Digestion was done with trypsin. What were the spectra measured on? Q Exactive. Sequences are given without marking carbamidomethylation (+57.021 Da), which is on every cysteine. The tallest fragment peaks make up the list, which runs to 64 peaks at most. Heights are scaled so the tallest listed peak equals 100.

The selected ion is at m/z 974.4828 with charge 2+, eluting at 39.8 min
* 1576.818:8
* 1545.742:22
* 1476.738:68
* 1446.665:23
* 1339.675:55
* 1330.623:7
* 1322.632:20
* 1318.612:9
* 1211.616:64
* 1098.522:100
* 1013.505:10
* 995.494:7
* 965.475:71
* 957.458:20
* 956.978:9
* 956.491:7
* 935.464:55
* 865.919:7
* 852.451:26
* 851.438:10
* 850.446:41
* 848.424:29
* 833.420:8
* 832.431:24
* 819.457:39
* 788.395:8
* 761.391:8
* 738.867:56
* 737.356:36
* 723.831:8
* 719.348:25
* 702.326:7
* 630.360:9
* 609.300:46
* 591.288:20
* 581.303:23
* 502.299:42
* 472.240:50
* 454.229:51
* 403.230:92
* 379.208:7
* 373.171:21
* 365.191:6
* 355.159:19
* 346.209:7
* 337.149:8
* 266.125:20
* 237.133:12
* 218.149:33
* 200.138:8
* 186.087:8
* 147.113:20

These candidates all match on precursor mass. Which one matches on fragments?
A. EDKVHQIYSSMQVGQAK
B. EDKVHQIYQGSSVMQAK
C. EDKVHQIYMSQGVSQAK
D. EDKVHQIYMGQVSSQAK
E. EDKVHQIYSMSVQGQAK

A fits best.

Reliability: 99%
Assigned peaks:
- y1, 147.11
- int. GQ, 186.09
- y2-H2O, 200.14
- y2, 218.15
- int. VH, 237.13
- int. HQ, 266.13
- y3, 346.21
- b3-H2O, 355.16
- int. VHQ, 365.19
- b3, 373.17
- int. HQI, 379.21
- y4, 403.23
- b4-H2O, 454.23
- b4, 472.24
- y5, 502.30
- a5, 581.30
- b5-H2O, 591.29
- b5, 609.30
- y6, 630.36
- b6-H2O, 719.35
- b12^2, 723.83
- b6, 737.36
- y13^2, 738.87
- y7, 761.39
- y14^2, 788.40
- b7-H2O, 832.43
- b7-NH3, 833.42
- y8, 848.42
- b7, 850.45
- y15^2, 852.45
- b15^2, 865.92
- y9, 935.46
- prec-H2O^2, 965.48
- b8-H2O, 995.49
- b8, 1013.51
- y10, 1098.52
- y11, 1211.62
- b11, 1318.61
- y12-NH3, 1322.63
- y12, 1339.68
- b12, 1446.67
- y13, 1476.74
- b13, 1545.74